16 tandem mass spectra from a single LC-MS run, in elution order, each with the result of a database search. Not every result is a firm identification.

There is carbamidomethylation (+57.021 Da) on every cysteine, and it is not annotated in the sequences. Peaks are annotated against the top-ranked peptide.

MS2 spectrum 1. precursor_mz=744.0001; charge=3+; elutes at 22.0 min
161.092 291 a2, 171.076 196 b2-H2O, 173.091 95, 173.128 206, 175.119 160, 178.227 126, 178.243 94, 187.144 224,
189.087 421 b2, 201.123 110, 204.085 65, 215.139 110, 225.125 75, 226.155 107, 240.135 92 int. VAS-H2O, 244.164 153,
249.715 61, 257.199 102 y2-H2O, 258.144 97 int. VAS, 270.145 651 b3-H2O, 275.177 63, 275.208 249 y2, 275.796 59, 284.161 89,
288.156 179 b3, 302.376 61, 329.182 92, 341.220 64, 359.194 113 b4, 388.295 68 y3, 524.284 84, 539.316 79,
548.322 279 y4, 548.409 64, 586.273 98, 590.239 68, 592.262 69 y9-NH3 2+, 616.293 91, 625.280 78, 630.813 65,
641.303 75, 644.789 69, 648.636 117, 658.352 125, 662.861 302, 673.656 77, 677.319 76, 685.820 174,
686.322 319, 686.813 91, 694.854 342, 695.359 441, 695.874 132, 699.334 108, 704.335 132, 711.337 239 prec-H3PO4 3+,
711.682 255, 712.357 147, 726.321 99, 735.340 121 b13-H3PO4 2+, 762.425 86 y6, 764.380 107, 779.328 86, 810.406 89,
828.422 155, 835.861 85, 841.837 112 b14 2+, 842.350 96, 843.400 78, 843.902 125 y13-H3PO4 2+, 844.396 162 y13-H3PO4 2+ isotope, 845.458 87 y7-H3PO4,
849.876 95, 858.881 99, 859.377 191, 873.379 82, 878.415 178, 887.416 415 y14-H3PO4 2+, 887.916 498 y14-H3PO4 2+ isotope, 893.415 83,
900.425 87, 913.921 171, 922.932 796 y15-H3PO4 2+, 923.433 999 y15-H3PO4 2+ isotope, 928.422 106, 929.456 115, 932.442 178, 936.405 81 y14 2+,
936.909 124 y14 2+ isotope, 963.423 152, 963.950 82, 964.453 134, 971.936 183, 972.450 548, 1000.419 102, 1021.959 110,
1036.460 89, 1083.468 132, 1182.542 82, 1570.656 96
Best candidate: STVASCMHRQET(+79.97)VDCLKK
Confidence: 99%
Other contenders: none
Error: +1.9 ppm
Species: Mus musculus
Observed mass: 2228.978 Da

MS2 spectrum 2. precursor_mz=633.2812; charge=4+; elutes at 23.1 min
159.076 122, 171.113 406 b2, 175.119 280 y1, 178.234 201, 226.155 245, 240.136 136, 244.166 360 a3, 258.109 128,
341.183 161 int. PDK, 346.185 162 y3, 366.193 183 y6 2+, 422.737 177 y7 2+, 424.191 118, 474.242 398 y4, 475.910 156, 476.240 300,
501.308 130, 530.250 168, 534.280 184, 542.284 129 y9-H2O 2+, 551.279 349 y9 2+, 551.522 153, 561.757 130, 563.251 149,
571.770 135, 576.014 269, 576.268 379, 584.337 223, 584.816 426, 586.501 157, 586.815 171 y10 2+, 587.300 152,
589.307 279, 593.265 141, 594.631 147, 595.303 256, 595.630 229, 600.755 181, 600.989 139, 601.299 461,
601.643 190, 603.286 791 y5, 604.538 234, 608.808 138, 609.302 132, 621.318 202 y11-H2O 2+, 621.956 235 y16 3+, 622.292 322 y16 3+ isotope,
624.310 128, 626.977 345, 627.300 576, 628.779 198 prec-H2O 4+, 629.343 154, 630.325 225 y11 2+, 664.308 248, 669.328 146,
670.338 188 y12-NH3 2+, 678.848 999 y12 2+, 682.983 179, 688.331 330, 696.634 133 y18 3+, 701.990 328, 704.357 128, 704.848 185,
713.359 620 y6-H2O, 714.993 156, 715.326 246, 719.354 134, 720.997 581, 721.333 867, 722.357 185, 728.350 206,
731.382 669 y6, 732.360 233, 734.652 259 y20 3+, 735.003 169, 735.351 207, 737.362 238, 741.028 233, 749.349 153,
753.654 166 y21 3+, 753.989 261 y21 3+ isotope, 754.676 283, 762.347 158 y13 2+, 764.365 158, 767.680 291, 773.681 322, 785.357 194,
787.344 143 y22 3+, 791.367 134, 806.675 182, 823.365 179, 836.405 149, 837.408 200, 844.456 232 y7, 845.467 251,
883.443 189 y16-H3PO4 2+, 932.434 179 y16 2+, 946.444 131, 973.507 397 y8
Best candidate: LGTGGGGS(+79.97)PDKS(+79.97)PSAQELKEQGNR
Confidence: 85%
Other contenders: LGT(+79.97)GGGGSPDKS(+79.97)PSAQELKEQGNR, 10%
Too few site-determining ions to place the modification firmly.
Error: +2.3 ppm
Species: Mus musculus
Observed mass: 2529.096 Da

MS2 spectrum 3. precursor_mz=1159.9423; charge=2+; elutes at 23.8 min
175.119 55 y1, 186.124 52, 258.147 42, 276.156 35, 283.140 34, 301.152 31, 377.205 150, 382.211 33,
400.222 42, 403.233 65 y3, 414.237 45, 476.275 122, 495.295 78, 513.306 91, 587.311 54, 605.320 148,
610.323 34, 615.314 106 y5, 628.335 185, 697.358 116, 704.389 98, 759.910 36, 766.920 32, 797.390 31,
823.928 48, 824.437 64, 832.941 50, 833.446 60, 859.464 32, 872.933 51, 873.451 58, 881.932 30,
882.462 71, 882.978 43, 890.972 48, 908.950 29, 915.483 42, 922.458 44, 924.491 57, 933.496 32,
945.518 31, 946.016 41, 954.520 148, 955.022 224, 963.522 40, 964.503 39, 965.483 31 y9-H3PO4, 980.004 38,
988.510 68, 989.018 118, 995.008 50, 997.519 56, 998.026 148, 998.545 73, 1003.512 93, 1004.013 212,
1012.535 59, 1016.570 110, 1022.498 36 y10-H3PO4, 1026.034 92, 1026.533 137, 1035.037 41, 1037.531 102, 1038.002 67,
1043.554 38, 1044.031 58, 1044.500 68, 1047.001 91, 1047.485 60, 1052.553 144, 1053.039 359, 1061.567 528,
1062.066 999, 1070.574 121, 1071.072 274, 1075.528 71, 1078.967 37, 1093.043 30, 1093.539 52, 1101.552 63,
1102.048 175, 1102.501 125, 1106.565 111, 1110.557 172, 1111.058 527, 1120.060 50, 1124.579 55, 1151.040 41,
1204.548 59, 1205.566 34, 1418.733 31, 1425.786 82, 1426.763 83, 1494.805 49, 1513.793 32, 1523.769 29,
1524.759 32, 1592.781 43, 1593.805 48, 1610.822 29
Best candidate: T(+79.97)EARSSDEENGPPSS(+79.97)PDLDR
Confidence: 40%
Other contenders: TEARSS(+79.97)DEENGPPSS(+79.97)PDLDR, 15%; TEARS(+79.97)SDEENGPPSS(+79.97)PDLDR, 10%; T(+79.97)EARSSDEENGPPS(+79.97)SPDLDR, 10%
Too few site-determining ions to place the modification firmly.
Observed mass: 2317.870 Da

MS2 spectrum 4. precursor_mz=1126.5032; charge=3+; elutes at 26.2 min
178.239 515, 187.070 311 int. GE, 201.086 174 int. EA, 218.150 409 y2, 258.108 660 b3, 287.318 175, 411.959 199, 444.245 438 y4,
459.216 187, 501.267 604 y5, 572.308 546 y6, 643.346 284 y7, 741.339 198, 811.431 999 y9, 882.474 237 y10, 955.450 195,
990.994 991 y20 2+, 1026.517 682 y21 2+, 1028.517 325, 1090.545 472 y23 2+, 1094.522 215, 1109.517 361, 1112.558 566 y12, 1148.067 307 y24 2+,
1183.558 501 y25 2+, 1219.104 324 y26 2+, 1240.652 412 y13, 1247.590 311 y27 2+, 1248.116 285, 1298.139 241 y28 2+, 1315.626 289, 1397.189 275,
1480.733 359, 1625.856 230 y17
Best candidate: AGEAS(+79.97)AESTGAADGAAPEEGEAKKTEAPAAAGPEAK
Confidence: 65%
Other contenders: AGEASAES(+79.97)TGAADGAAPEEGEAKKTEAPAAAGPEAK, 30%
Too few site-determining ions to place the modification firmly.
Species: Mus musculus
Observed mass: 3376.488 Da

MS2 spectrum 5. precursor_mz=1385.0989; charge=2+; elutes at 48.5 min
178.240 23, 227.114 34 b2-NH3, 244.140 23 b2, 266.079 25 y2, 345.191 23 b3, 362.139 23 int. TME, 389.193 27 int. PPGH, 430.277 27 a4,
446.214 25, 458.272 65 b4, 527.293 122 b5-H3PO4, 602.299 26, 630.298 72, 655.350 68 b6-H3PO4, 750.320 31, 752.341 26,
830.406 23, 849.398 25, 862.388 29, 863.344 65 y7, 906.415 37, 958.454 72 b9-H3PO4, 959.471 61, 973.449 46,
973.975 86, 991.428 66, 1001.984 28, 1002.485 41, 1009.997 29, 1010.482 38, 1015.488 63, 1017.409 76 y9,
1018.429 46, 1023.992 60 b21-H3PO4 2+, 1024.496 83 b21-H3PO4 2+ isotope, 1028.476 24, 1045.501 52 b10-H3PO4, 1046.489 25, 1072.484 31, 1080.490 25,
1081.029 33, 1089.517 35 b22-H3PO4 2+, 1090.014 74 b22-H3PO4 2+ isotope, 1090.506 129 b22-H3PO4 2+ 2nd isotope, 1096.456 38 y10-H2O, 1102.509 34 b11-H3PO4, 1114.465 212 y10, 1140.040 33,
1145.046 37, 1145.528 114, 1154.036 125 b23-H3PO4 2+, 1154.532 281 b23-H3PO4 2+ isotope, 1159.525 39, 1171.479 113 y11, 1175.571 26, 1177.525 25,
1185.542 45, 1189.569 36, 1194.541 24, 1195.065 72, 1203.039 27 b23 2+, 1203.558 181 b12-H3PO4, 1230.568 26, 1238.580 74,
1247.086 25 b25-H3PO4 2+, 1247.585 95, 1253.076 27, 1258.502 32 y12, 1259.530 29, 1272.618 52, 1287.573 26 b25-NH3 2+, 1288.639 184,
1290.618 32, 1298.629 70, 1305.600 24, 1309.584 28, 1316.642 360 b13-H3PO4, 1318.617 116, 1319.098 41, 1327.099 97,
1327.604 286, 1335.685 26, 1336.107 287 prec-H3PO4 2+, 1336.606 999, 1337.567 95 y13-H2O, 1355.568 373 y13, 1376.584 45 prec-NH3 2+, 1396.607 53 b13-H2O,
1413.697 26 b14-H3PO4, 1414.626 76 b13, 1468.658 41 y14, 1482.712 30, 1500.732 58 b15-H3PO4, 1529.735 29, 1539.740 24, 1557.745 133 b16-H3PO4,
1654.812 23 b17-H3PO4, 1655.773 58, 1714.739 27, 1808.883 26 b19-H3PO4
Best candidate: SRTLS(+79.97)QSSESGTLPSGPPGHTMEVSC
Confidence: 55%
Other contenders: SRTLSQSSES(+79.97)GTLPSGPPGHTMEVSC, 20%; SRTLSQSS(+79.97)ESGTLPSGPPGHTMEVSC, 10%; SRTLSQSSESGT(+79.97)LPSGPPGHTMEVSC, 5%
Too few site-determining ions to place the modification firmly.
Species: Mus musculus
Observed mass: 2768.183 Da

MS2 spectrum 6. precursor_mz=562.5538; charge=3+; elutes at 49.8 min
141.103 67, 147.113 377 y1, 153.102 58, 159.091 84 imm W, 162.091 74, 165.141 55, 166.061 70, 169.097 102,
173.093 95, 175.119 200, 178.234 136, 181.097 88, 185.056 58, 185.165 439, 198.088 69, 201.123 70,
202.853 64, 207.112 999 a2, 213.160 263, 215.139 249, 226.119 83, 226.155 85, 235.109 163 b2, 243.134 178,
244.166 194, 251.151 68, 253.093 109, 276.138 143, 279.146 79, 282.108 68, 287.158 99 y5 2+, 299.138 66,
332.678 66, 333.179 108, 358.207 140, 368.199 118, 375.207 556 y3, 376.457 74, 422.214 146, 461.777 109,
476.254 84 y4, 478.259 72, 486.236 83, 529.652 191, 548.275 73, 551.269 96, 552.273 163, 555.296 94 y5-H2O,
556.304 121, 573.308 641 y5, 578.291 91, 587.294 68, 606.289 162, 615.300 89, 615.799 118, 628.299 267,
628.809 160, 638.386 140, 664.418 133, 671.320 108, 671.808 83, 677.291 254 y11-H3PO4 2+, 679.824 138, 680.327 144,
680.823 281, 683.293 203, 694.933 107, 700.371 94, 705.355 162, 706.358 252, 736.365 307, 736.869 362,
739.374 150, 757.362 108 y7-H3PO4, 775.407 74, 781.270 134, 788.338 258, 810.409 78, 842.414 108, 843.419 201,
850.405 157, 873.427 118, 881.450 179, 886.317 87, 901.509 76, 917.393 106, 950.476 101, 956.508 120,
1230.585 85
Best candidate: SFSRS(+79.97)WS(+79.97)DPTPMK
Confidence: 50%
Other contenders: SFS(+79.97)RSWS(+79.97)DPTPMK, 35%; SFS(+79.97)RS(+79.97)WSDPTPMK, 10%
Too few site-determining ions to place the modification firmly.
Species: Mus musculus
Observed mass: 1684.640 Da

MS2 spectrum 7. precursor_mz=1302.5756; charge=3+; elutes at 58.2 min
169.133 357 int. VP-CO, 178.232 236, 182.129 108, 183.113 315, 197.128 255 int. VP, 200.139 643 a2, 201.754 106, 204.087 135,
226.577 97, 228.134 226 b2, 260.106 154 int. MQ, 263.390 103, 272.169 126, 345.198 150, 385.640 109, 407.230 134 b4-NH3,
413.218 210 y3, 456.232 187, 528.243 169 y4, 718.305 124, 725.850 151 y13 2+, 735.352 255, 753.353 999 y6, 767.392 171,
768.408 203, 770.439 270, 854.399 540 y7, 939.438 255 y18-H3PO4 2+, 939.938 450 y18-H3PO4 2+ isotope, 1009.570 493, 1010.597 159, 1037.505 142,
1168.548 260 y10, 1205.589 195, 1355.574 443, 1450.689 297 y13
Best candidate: QVPVMQGAGMQGASMQGGSQPGGFS(+79.97)PGQSQVTPQDHEK
Confidence: 55%
Other contenders: none
Observed mass: 3904.705 Da

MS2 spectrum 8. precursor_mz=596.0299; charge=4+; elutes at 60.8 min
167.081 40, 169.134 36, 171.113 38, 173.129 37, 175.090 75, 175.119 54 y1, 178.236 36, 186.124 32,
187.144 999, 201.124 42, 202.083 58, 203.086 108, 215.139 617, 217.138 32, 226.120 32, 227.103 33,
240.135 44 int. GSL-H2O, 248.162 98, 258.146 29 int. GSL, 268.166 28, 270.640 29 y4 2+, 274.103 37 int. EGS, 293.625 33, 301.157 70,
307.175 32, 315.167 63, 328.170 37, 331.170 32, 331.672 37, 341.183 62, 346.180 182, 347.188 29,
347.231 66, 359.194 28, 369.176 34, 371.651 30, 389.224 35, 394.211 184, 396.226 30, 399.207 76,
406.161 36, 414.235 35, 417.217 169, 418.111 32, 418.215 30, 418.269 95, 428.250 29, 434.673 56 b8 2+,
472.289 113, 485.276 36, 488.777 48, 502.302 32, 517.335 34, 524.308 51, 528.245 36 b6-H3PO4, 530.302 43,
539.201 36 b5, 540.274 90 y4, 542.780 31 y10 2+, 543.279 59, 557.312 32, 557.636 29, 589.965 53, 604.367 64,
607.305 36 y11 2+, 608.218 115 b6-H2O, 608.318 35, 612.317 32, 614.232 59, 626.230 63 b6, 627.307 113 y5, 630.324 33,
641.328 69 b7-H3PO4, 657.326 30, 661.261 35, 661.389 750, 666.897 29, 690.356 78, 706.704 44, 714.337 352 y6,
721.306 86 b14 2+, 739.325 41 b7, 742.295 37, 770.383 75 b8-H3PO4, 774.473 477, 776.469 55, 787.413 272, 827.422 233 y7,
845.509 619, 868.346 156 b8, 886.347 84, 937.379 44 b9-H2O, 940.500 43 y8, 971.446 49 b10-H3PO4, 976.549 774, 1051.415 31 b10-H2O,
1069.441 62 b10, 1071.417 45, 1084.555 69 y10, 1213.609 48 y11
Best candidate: RSS(+79.97)AGSLESNVEGSIISSPHMR
Confidence: 50%
Other contenders: RS(+79.97)SAGSLESNVEGSIISSPHMR, 40%; RSSAGS(+79.97)LESNVEGSIISSPHMR, 5%
Too few site-determining ions to place the modification firmly.
Species: Mus musculus
Observed mass: 2380.090 Da
Probably mixed in: TLMALGSVAVTK, 2+, precursor 595.85. Ions: b2 215.139, y2 248.162, b3 346.180, y3 347.231, b4 417.217, y4 418.269, y5 517.335, b5 530.302, y6 604.367, y7 661.389, y8 774.473, y9 845.509, y10 976.549

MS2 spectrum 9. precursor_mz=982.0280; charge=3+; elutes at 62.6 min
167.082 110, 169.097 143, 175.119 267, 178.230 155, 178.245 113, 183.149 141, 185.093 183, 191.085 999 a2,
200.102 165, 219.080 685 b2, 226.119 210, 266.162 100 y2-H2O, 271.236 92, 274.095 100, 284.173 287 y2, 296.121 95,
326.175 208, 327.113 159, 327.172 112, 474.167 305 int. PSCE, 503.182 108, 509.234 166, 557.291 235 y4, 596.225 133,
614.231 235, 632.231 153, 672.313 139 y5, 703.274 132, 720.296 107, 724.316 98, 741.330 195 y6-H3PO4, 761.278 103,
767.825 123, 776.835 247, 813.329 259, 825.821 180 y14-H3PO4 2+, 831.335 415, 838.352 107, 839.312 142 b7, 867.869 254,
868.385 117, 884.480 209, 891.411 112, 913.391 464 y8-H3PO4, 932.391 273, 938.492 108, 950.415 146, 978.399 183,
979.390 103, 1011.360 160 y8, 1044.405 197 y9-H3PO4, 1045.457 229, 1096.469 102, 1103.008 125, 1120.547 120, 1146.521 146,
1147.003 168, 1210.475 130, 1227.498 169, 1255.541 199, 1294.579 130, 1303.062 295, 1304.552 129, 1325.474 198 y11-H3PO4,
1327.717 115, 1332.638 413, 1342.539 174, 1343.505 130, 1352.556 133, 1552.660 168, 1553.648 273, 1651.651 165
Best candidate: SMFPSCEGTAQPLDNS(+79.97)MGDS(+79.97)DCLHK
Confidence: 90%
Other contenders: none
Error: -0.0 ppm
Species: Mus musculus
Observed mass: 2943.062 Da

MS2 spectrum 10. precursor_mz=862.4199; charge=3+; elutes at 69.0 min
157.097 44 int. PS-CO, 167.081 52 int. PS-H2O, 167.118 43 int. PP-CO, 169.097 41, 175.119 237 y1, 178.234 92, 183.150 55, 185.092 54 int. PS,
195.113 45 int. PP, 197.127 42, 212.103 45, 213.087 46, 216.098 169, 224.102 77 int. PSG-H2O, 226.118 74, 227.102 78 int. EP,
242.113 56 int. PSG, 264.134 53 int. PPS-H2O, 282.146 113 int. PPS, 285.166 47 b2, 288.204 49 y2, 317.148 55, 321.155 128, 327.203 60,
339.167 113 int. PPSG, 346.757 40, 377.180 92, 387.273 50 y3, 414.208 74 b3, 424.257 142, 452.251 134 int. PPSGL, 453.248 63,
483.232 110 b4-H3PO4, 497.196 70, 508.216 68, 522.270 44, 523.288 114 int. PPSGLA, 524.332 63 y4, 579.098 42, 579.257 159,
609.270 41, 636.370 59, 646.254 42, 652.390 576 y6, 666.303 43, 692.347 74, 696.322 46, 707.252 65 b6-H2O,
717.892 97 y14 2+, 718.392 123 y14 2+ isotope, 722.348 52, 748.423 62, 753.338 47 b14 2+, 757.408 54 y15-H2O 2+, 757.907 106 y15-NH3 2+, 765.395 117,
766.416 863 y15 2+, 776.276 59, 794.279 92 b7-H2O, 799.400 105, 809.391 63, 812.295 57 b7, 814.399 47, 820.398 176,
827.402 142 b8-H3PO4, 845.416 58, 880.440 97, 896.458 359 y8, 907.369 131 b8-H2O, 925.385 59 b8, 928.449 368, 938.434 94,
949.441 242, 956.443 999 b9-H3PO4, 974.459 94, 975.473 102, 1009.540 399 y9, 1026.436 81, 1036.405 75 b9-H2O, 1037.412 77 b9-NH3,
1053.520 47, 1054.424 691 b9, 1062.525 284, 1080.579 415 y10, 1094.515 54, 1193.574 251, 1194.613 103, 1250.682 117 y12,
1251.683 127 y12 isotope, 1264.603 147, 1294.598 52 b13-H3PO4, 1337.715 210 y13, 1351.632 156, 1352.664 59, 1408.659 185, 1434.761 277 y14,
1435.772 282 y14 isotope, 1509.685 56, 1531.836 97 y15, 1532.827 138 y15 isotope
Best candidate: RQES(+79.97)GSSLEPPSGLALEDGAHVLR
Confidence: 90%
Other contenders: RQESGS(+79.97)SLEPPSGLALEDGAHVLR, 5%
Too few site-determining ions to place the modification firmly.
Error: +3.7 ppm
Species: Mus musculus
Observed mass: 2584.238 Da

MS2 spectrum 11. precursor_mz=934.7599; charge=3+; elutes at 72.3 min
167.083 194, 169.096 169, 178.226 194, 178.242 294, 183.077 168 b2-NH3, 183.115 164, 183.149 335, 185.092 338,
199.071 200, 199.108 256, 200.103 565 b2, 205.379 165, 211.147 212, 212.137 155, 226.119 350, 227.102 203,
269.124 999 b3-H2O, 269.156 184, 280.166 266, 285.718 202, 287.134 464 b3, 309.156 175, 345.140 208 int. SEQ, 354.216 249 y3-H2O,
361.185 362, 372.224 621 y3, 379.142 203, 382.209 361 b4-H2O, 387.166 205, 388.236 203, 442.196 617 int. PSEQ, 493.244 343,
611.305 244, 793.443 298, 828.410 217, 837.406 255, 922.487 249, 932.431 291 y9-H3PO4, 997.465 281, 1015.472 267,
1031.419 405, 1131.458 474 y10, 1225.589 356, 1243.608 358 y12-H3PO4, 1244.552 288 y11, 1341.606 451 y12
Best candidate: AQSLPSEQPMGTFSPLTTSDTSS(+79.97)PQK
Confidence: 60%
Other contenders: AQSLPSEQPMGTFSPLTTSDTS(+79.97)SPQK, 10%; AQSLPSEQPMGTFSPLTTS(+79.97)DTSSPQK, 10%; AQSLPSEQPMGTFSPLTTSDT(+79.97)SSPQK, 5%
Too few site-determining ions to place the modification firmly.
Species: Mus musculus
Observed mass: 2801.258 Da

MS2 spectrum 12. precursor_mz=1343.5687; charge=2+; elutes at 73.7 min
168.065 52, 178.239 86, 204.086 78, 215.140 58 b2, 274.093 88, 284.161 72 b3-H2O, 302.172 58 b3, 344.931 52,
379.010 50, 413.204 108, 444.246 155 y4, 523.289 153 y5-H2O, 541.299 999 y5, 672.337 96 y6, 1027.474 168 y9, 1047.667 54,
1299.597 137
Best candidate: TLSVAAAFNEDEDS(+79.97)EPEEMPPEAK
Confidence: 75%
Other contenders: TLS(+79.97)VAAAFNEDEDSEPEEMPPEAK, 15%
Too few site-determining ions to place the modification firmly.
Species: Mus musculus
Observed mass: 2685.123 Da

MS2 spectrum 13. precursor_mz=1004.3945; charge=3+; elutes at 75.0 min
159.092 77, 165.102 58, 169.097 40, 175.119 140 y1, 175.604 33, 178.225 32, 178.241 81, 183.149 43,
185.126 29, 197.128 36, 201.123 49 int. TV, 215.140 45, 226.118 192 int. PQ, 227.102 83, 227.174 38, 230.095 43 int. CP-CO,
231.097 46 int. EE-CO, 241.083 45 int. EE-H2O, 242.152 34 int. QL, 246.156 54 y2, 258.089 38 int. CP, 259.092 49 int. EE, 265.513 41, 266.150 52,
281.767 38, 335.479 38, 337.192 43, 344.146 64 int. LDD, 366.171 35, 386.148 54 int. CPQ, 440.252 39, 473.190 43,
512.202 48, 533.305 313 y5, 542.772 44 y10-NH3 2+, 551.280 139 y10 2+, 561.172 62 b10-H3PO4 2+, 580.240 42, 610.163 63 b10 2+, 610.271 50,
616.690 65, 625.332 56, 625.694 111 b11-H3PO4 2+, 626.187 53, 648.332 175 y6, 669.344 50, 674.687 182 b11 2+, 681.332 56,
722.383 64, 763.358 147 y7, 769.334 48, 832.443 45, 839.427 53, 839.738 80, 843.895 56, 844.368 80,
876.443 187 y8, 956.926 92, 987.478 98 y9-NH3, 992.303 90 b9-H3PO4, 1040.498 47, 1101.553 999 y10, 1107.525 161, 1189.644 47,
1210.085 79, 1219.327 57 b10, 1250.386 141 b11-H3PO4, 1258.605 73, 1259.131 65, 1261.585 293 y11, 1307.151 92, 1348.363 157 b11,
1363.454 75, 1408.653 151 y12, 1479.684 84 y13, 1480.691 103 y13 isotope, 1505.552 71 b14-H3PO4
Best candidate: ATDSHS(+79.97)DS(+79.97)EEELAAFCPQLDDSTVAR
Confidence: 35%
Other contenders: ATDS(+79.97)HS(+79.97)DSEEELAAFCPQLDDSTVAR, 15%; ATDS(+79.97)HSDS(+79.97)EEELAAFCPQLDDSTVAR, 15%; AT(+79.97)DSHS(+79.97)DSEEELAAFCPQLDDSTVAR, 15%
Too few site-determining ions to place the modification firmly.
Observed mass: 3010.162 Da

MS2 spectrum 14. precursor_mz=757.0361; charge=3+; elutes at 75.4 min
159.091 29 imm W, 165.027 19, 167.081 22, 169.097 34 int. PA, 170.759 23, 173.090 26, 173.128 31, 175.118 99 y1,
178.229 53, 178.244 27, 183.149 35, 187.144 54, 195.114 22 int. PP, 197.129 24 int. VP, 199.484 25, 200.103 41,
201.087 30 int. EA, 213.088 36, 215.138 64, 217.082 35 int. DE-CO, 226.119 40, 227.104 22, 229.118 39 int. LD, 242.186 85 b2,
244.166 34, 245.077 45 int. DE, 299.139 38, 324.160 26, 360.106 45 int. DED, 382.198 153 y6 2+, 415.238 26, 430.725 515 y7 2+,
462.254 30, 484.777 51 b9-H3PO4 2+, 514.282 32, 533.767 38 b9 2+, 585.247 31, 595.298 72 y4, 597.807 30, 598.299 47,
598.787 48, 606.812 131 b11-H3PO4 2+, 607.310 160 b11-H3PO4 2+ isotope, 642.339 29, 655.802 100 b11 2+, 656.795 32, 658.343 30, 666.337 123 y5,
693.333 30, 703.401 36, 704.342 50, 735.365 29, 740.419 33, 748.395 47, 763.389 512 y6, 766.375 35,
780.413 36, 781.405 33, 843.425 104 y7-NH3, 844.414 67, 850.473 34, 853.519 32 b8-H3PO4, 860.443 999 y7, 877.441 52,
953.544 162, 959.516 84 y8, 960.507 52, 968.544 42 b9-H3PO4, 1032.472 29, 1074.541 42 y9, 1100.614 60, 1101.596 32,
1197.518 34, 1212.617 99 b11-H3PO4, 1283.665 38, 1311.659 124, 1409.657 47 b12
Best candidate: KLS(+79.97)TKEALDEDVPPASFWR
Confidence: 60%
Other contenders: KLST(+79.97)KEALDEDVPPASFWR, 40%
Too few site-determining ions to place the modification firmly.
Species: Mus musculus
Observed mass: 2268.086 Da

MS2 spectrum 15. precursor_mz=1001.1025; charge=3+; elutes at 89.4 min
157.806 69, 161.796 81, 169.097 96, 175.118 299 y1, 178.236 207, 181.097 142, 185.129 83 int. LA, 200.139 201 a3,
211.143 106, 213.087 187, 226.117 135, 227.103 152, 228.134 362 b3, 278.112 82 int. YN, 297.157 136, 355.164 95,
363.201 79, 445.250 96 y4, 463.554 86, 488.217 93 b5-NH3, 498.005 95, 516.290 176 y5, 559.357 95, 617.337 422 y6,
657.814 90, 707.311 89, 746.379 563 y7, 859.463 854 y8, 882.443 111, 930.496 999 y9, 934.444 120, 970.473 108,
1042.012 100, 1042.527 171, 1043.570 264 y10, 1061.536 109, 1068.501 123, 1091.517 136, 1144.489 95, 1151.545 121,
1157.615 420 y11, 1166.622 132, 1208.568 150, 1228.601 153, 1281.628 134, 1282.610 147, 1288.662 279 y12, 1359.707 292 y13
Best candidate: GGLYNS(+79.97)MDS(+79.97)LDSNKAMNLALETAAAQR
Confidence: 30%
Other contenders: GGLYNS(+79.97)MDSLDS(+79.97)NKAMNLALETAAAQR, 25%; GGLYNSMDS(+79.97)LDS(+79.97)NKAMNLALETAAAQR, 20%
Too few site-determining ions to place the modification firmly.
Observed mass: 3000.286 Da

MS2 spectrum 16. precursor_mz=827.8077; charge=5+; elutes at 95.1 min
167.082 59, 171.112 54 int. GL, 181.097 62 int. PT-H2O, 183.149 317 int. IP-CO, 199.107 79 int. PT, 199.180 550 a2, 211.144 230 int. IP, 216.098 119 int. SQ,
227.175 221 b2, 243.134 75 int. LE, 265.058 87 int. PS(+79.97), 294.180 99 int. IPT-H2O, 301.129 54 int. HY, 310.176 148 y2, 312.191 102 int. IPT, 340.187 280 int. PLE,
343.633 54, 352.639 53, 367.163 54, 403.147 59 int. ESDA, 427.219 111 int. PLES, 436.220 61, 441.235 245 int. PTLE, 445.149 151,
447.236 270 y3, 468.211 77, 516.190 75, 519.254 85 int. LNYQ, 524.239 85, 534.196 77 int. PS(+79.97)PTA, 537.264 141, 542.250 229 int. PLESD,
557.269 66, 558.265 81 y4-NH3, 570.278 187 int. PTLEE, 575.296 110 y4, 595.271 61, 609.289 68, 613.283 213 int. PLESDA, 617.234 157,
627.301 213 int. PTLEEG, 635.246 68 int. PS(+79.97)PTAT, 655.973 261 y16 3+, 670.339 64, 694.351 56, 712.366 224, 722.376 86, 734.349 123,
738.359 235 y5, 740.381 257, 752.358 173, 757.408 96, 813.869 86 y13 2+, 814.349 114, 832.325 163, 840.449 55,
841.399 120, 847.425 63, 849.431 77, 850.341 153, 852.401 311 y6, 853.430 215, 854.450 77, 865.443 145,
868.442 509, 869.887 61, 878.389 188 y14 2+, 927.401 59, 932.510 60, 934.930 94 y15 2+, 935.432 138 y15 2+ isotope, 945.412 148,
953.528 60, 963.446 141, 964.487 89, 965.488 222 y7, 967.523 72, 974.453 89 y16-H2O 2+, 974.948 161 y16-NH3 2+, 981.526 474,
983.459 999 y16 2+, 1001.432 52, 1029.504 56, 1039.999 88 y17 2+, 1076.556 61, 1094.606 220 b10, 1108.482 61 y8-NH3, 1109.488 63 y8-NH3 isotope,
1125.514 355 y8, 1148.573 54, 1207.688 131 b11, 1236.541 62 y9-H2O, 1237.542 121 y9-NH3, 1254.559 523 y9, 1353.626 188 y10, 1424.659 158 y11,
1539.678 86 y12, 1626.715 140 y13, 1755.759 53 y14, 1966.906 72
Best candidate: IIPTLEEGLQLPS(+79.97)PTATSQLPLESDAVECLNYQHYK
Confidence: 70%
Other contenders: IIPTLEEGLQLPSPTATS(+79.97)QLPLESDAVECLNYQHYK, 10%; IIPTLEEGLQLPSPT(+79.97)ATSQLPLESDAVECLNYQHYK, 10%; IIPTLEEGLQLPSPTAT(+79.97)SQLPLESDAVECLNYQHYK, 10%
Too few site-determining ions to place the modification firmly.
Species: Mus musculus
Observed mass: 4134.002 Da

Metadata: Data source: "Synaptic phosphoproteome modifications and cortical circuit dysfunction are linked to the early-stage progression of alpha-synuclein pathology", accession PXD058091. Sample species: Mus musculus. Cortex homogenized in ammonium bicarbonate with inhibitors, acetone precipitated, reduced/alkylated (iodoethanol), barocycler trypsin digestion, C18 desalting, PolyMAC phosphopeptide enrichment; nanoLC C18 160-min gradient, Orbitrap Fusion Lumos DDA HCD. Conditions of this sample: strain: C57; material: sensorimotor cortex homogenate; treatment: alpha-synuclein preformed fibrils; time: 3 months post-injection; extract: phosphopeptide enrichment (PolyMAC). Protease: trypsin. Peptides were fragmented with HCD and the spectra were recorded on Orbitrap Fusion Lumos.